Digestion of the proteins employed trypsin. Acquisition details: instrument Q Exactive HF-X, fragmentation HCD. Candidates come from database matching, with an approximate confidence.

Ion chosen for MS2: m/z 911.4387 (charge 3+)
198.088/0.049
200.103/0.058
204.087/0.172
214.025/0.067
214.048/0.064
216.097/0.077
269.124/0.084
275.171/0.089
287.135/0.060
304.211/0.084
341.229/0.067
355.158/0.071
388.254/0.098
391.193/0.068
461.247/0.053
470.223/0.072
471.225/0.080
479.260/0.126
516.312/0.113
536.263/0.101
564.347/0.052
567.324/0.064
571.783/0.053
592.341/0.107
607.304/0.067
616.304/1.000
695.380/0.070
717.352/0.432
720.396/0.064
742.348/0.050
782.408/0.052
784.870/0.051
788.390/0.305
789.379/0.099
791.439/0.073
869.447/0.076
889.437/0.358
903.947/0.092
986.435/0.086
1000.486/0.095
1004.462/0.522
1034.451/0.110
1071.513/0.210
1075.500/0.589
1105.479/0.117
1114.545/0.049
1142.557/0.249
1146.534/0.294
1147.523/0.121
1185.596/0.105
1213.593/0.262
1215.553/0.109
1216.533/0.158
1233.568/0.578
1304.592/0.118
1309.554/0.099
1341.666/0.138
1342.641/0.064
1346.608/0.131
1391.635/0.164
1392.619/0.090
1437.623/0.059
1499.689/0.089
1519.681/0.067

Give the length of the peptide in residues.
It contains 28 residues.

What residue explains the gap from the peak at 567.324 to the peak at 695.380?
The residue mass of glutamine (Q) is 128.059, which matches the gap of 128.056.

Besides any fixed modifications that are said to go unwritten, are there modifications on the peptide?
Nope.

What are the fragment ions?
391.193 -> y3+ +TDR | 616.304 -> y6+ +PGA | 717.352 -> y7+ +T | 788.390 -> y8+ +A | 889.437 -> y9+ +T | 1004.462 -> y10+ +D | 1075.500 -> y11+ +A | 1146.534 -> y12+ +A | 1233.568 -> y13+ +S | 1304.592 -> y14+ +A | 1391.635 -> y15+ +S | 1519.681 -> y16+ +Q | 341.229 -> b3+ +LRA | 567.324 -> b5+ +PE | 695.380 -> b6+ +Q | 782.408 -> b7+ +S | 869.447 -> b8+ +S | 1000.486 -> b9+ +M | 1071.513 -> b10+ +A | 536.263 -> b10++ | 1142.557 -> b11+ +A | 571.783 -> b11++ | 1213.593 -> b12+ +A | 607.304 -> b12++ | 1341.666 -> b13+ +Q | 1215.553 -> y13-H2O+ | 1216.533 -> y13-NH3+ | 784.870 -> b16-H2O++ | 1185.596 -> a12+ | 198.088 -> QS-H2O internal | 200.103 -> AQ internal | 216.097 -> QS internal | 269.124 -> AQS-H2O internal | 287.135 -> AQS internal | 355.158 -> PEQ internal

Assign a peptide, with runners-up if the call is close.
LRAPEQSSMAAAQSASAADTATPGATDR
Assignment confidence: near certain, 99%

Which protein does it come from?
CaM kinase-like vesicle-associated protein (CAMKV, F7IMP2, Callithrix jacchus), residues 326 to 353.